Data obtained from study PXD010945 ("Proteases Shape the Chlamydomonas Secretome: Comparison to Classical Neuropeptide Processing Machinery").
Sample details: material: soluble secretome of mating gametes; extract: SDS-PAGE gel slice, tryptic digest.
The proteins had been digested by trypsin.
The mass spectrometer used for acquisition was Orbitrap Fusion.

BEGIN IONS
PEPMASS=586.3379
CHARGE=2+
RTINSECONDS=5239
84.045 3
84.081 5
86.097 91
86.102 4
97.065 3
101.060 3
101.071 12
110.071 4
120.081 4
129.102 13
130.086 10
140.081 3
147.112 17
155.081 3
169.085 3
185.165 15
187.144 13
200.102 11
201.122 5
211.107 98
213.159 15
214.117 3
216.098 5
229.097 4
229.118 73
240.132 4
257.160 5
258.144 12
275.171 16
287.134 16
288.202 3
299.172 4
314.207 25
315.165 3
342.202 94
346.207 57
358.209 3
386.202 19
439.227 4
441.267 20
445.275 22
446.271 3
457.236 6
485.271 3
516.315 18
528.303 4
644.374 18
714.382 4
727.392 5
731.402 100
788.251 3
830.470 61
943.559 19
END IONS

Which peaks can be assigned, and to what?
147.112 y1
275.171 y2
346.207 y3
445.275 y4
516.315 y5
644.374 y6
731.402 y7
830.470 y8
943.559 y9
229.118 b2
342.202 b3
441.267 b4
528.303 b5
727.392 b7
129.102 y1-H2O
130.086 y1-NH3
257.160 y2-H2O
258.144 y2-NH3
714.382 y7-NH3
211.107 b2-H2O
201.122 a2
314.207 a3
185.165 VL-CO internal
200.102 QA internal
213.159 VL internal
216.098 SQ internal
287.134 SQA internal
299.172 QAV internal
315.165 VSQ internal
386.202 VSQA internal
84.045 Q-NH3 immonium
84.081 K-NH3 immonium
86.097 L/I immonium
101.071 Q immonium

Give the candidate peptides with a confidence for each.
#1 [Acetyl]-SVLVSQAVAQK (prob. 0.99)